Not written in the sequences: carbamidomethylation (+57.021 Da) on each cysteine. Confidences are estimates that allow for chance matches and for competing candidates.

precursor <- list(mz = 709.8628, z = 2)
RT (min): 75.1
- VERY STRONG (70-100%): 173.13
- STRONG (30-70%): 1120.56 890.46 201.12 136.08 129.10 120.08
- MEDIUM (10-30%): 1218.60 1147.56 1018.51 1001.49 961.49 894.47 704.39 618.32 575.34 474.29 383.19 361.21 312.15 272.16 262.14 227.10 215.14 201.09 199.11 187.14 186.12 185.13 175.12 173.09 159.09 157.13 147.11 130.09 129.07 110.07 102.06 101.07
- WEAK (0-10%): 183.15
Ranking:
* SLAEQWETLVDK (very high, 99%)
Formula: C63H99N15O22
Calculated monoisotopic mass: 1417.7089 Da
Mass error: +1.5 ppm
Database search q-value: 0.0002
Neutral mass: 1417.711 Da
Residues the ladder does not order: S1-L2
Fragment assignments:
147.11: y1
262.14: y2
361.21: y3
474.29: y4
575.34: y5
704.39: y6
890.46: y7
1018.51: y8
1147.56: y9
1218.60: y10
201.12: b2
272.16: b3
129.10: y1-H2O
130.09: y1-NH3
1001.49: y8-NH3
383.19: b4-H2O
173.13: a2
157.13: internal-LA-CO
173.09: internal-AE-CO
185.13: internal-LA
187.14: internal-TL-CO
201.09: internal-AE
215.14: internal-TL
101.07: Q immonium
102.06: E immonium
159.09: W immonium

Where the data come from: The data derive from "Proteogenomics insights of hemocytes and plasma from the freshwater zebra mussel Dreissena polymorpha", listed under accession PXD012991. Source species: Dreissena polymorpha. The proteins had been digested by trypsin. Spectra were acquired on Q Exactive.